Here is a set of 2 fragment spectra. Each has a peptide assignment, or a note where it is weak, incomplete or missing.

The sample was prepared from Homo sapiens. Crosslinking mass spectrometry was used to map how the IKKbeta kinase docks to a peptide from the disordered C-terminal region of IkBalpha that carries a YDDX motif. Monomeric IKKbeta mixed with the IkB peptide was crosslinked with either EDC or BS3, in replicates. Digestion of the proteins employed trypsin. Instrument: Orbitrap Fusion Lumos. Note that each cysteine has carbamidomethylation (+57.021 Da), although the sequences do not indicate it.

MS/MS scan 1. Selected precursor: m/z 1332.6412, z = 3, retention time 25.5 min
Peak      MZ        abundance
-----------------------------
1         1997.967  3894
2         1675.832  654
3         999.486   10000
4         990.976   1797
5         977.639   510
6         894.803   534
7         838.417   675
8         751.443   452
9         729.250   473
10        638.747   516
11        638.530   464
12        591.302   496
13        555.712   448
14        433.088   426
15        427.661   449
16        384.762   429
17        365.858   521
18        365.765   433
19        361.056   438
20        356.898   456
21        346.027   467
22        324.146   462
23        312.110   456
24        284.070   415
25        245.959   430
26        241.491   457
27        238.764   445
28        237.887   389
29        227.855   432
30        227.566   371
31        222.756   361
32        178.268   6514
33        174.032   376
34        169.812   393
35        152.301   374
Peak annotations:
990.976  b19-NH3 2+
999.486  b19 2+
1997.967  b19
Matches:
1. CGGLVPNLRSGECQLAAVDGGQAGSFLYCNARSPLGSR at M+1 45%
2. CGGLVPN[+0.9840]LRSGECQLAAVDGGQAGSFLYCNARSPLGSR 10%
The extra dalton could be deamidation or an isotope peak.

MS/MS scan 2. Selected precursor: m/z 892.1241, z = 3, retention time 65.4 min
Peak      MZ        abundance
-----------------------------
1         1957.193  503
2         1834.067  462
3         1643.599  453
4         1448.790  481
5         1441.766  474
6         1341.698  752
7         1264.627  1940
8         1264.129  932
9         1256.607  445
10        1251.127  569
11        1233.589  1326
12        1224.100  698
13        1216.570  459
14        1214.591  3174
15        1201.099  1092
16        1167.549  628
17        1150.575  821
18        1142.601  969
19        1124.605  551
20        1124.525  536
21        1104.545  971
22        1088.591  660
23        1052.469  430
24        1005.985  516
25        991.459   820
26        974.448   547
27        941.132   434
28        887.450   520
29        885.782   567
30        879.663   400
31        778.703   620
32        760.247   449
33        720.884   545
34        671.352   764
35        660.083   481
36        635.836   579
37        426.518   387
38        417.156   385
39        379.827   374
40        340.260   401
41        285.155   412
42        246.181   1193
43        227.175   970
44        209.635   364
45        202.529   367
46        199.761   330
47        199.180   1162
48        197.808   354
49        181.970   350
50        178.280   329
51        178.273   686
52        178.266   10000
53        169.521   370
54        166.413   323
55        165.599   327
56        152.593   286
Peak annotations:
199.180  a2
227.175  b2
246.181  y2
340.260  b3
635.836  b10 2+
671.352  b11 2+
720.884  b12 2+
778.703  y19 3+
885.782  p-H2O 3+
991.459  y8
1104.545  y9
1142.601  b9
1167.549  y19 2+
1214.591  b20 2+
1216.570  y10-NH3
1224.100  y20 2+
1233.589  y10
1264.129  b21 2+
1264.627  b21 2+ 13C
1341.698  b11
Matches:
1. LLLAWREMEQAVELCGRENEVK at M+1 90%